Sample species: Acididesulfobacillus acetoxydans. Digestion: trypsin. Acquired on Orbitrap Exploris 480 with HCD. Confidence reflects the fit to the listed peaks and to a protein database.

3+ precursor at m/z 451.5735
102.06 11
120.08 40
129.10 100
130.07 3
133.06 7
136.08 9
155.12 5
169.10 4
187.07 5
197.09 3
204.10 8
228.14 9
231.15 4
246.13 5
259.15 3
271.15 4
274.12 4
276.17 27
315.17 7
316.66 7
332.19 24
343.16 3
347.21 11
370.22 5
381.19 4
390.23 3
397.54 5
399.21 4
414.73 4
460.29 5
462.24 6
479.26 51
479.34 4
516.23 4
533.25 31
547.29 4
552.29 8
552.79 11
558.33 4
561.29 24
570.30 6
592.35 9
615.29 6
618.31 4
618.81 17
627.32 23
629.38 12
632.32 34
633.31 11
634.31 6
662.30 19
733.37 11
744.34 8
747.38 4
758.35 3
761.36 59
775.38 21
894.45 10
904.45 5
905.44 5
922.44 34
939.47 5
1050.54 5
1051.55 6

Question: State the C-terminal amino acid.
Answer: N, asparagine.

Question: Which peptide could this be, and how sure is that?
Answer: VNRFDELFKAN (0.99)

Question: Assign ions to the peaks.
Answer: y1 = 133.06; y2 = 204.10; y3 = 332.19; y4 = 479.26; y5 = 592.35; y9^2+ = 570.30; y10^2+ = 627.32; b3 = 370.22; b4^2+ = 259.15; b5 = 632.32; b5^2+ = 316.66; b6 = 761.36; b6^2+ = 381.19; y2-17 = 187.07; y3-17 = 315.17; y4-17 = 462.24; y9-18^2+ = 561.29; y10-18^2+ = 618.31; y10-17^2+ = 618.81; b2-17 = 197.09; b5-17 = 615.29; b6-17 = 744.34; a6 = 733.37; NR internal = 271.15; FK internal = 276.17; FKA internal = 347.21; LFKA internal = 460.29; NRFD internal = 533.25; imm. E = 102.06; imm. F = 120.08

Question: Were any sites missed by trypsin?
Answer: The count is 2, after R3 and K9.